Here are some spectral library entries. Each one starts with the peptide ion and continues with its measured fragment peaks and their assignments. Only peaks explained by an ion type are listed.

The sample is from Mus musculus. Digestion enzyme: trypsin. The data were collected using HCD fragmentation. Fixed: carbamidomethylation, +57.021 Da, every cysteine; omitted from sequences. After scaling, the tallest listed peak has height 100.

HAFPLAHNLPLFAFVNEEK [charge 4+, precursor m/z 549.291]
209.103 19 b2
258.143 13 y2-H2O
338.159 14 b3-H2O
387.704 18 b7++
444.726 91 b8++
501.270 100 b9++
519.238 58 y4
606.337 49 b11++
618.308 55 y5
765.377 55 y6
836.405 33 y7
1001.526 16 b9
Probability correct: 0.99